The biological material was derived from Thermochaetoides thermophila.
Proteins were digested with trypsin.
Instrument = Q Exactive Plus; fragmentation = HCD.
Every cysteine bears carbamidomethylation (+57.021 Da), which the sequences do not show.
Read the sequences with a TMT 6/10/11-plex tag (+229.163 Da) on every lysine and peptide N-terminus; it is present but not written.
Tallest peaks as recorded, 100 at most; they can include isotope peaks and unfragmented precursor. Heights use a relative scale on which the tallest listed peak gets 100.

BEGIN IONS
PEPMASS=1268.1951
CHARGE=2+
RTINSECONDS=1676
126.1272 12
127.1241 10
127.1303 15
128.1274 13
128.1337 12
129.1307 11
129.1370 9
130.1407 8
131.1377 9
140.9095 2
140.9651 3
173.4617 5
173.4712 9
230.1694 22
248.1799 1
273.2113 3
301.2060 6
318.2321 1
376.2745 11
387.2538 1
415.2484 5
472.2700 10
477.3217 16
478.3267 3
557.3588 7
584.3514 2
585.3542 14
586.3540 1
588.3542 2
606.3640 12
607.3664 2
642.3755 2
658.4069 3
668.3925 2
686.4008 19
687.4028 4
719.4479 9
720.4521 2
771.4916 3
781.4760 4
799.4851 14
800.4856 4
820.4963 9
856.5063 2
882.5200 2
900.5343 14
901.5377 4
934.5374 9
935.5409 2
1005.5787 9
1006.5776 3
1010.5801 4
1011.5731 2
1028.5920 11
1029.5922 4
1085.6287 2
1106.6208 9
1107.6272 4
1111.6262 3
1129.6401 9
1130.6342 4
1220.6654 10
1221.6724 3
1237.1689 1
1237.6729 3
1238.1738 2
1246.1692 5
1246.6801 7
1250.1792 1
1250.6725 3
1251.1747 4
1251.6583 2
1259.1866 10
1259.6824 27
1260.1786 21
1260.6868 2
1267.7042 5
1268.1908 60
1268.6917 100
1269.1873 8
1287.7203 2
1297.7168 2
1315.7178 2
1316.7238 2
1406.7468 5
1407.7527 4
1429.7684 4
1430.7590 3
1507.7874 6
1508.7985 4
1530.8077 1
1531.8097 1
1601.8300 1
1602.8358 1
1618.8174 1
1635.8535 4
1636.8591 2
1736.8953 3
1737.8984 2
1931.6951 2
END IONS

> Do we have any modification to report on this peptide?
Nope.

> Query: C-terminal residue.
Lysine, K.

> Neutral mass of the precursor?
It is 2534.376 Da, since (m/z − 1.00728) × 2 gives that value.

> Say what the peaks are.
376.2745 -> y1 +K; 477.3217 -> y2 +T; 606.3640 -> y3 +E; 719.4479 -> y4 +L; 820.4963 -> y5 +T; 934.5374 -> y6 +N; 1005.5787 -> y7 +A; 1106.6208 -> y8 +T; 1220.6654 -> y9 +N; 1406.7468 -> y10 +W; 1507.7874 -> y11 +T; 1635.8535 -> y12 +Q; 1736.8953 -> y13 +T; 301.2060 -> b1 +A; 415.2484 -> b2 +N; 472.2700 -> b3 +G; 585.3542 -> b4 +L; 686.4008 -> b5 +T; 799.4851 -> b6 +L; 900.5343 -> b7 +T; 1028.5920 -> b8 +Q; 1129.6401 -> b9 +T; 1315.7178 -> b10 +W; 1429.7684 -> b11 +N; 1530.8077 -> b12 +T; 1601.8300 -> b13 +A; 588.3542 -> y3-H2O; 1618.8174 -> y12-NH3; 668.3925 -> b5-H2O; 781.4760 -> b6-H2O; 882.5200 -> b7-H2O; 1010.5801 -> b8-H2O; 1111.6262 -> b9-H2O; 1297.7168 -> b10-H2O; 273.2113 -> a1; 387.2538 -> a2; 557.3588 -> a4; 658.4069 -> a5; 771.4916 -> a6; 1287.7203 -> a10; 1259.1866 -> parent-H2O++; 1259.6824 -> parent-NH3++; 1268.1908 -> parent++; 230.1694 -> intact tag; 126.1272 -> tag reporter; 127.1241 -> tag reporter; 127.1303 -> tag reporter; 128.1274 -> tag reporter; 128.1337 -> tag reporter; 129.1307 -> tag reporter; 129.1370 -> tag reporter; 130.1407 -> tag reporter; 131.1377 -> tag reporter; 478.3267 -> y2 isotope; 586.3540 -> b4 isotope; 607.3664 -> y3 isotope; 687.4028 -> b5 isotope; 720.4521 -> y4 isotope; 800.4856 -> b6 isotope; 901.5377 -> b7 isotope; 935.5409 -> y6 isotope; 1006.5776 -> y7 isotope; 1029.5922 -> b8 isotope; 1107.6272 -> y8 isotope; 1130.6342 -> b9 isotope; 1221.6724 -> y9 isotope; 1260.1786 -> parent-NH3++ isotope; 1260.6868 -> parent-NH3++ 2nd isotope; 1268.6917 -> parent++ isotope; 1269.1873 -> parent++ 2nd isotope; 1316.7238 -> b10 isotope; 1407.7527 -> y10 isotope; 1508.7985 -> y11 isotope; 1531.8097 -> b12 isotope; 1602.8358 -> b13 isotope; 1636.8591 -> y12 isotope; 1737.8984 -> y13 isotope

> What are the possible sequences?
ANGLTLTQTWNTANTLETK
Confidence: confident, 99%

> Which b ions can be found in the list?
b1, b2, b3, b4, b5, b6, b7, b8, b9, b10, b11, b12 and b13.

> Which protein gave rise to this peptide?
Mitochondrial outer membrane protein porin (CTHT_0063120, G0SEB1, Chaetomium thermophilum), residues 65 to 83.

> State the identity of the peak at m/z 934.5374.
The peak at m/z 934.5374 is y6: the last 6 residues (NTLETK), charge 1+.

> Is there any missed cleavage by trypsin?
It has none.